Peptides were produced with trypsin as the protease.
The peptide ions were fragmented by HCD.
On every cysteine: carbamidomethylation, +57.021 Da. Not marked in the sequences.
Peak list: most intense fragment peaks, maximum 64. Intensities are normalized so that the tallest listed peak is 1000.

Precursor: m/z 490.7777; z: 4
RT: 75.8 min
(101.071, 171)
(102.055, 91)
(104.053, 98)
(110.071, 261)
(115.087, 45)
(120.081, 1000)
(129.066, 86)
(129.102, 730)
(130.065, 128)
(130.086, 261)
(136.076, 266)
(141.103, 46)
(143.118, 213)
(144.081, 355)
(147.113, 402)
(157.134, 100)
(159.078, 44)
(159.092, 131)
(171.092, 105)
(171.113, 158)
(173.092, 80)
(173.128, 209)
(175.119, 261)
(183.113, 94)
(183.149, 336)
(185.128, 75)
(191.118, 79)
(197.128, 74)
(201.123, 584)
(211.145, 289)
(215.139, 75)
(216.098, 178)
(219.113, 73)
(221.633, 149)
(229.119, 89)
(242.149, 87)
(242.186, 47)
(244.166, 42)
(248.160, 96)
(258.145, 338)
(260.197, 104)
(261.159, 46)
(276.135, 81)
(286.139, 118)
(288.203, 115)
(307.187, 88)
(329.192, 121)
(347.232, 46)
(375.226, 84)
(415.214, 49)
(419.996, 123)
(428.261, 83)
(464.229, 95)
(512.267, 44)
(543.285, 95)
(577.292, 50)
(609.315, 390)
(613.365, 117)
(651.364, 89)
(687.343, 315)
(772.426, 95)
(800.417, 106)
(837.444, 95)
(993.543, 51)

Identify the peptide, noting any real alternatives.
RTAVDSGIPLLTNFQVTK
Reliability: 0.99

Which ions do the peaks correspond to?
101.071 = immonium Q, 120.081 = immonium F, 129.102 = y1-18, 130.086 = y1-17, 147.113 = y1, 248.160 = y2, 258.145 = SGI internal, 286.139 = AVD internal, 329.192 = b3, 347.232 = y3, 428.261 = b4, 543.285 = b5, 687.343 = b7, 772.426 = a8, 800.417 = b8, 837.444 = y7, 993.543 = b10-17

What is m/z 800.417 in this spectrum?
Peak m/z 800.417 -> b8: the first 8 residues (RTAVDSGI), charge 1+.

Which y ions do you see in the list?
y1, y2, y3 and y7.

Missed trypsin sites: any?
Count: 1. Location: after R1.